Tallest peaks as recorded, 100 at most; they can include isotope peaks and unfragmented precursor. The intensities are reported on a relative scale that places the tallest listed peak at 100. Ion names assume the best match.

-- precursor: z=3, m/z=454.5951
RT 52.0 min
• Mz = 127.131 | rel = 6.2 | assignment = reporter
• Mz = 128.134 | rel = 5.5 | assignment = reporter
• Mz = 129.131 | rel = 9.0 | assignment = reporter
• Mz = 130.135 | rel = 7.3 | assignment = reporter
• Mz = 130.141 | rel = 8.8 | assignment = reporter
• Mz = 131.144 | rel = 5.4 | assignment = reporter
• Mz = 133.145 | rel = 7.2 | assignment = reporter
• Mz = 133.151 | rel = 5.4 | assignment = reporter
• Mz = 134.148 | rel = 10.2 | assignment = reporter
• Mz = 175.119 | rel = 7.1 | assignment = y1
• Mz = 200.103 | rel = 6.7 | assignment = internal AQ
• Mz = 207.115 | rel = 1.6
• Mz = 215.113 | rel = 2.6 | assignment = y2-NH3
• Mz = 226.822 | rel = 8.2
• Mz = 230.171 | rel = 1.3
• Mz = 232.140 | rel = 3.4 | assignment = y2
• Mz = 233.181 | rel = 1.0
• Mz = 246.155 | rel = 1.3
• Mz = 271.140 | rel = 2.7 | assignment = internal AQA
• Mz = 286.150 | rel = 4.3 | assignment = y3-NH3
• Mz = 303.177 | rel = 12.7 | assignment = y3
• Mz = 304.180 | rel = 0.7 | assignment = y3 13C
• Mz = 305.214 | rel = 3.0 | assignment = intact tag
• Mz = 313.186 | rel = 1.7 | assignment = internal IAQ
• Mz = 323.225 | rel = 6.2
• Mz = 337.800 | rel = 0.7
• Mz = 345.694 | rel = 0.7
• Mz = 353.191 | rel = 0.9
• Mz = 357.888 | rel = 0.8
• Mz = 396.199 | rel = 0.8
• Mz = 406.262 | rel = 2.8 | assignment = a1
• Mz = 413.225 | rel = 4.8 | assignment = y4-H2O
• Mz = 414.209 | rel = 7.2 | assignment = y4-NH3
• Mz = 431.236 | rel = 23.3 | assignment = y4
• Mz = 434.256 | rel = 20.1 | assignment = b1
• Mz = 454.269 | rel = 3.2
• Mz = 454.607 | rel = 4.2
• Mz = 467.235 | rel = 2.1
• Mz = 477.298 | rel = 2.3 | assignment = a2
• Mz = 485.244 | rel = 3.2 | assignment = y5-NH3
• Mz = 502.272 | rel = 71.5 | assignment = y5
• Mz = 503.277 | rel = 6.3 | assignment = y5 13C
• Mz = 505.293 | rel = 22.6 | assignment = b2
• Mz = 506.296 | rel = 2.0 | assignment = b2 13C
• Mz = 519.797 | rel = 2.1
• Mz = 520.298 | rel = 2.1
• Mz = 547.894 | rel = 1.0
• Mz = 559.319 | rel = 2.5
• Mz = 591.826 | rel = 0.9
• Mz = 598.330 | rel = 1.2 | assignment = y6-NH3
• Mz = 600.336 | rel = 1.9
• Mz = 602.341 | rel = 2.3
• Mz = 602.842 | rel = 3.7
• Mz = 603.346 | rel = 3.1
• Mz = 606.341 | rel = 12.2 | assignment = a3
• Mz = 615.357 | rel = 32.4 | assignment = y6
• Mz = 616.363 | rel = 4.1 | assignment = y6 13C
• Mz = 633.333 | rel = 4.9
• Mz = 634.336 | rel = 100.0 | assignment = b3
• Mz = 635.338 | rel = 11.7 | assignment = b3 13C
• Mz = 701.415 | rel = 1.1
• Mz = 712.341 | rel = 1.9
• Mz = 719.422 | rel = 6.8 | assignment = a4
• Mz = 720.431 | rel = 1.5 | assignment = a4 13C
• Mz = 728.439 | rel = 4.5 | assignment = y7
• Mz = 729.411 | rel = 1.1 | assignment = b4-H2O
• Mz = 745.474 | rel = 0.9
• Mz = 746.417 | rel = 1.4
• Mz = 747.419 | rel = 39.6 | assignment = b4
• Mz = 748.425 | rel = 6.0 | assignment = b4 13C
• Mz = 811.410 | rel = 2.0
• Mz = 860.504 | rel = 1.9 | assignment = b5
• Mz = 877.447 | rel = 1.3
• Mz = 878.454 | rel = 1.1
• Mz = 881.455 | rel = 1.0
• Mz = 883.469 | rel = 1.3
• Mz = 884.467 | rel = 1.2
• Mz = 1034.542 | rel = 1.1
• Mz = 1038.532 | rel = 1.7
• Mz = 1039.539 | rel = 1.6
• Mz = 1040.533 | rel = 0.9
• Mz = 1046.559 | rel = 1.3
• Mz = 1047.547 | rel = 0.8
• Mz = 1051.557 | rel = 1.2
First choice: (tmtpro)-EAEIIAQAGR
Reliability: very high, 99%
Mods: a TMTpro tag on the N-terminus | Monoisotopic mass: 1360.7635 Da | Mass error: -0.0 ppm | Intensity explained: 86% | Bond coverage: 9 of 9 | Protein match: Protein translocase subunit SecA (secA, Q6MR29) | Measured neutral mass: 1360.763 Da

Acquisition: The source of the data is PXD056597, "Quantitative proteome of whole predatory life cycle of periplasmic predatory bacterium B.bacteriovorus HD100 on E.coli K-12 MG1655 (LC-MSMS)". Sample species: Bdellovibrio bacteriovorus HD100. The proteins were cleaved with trypsin. Source instrument: Orbitrap Fusion Lumos.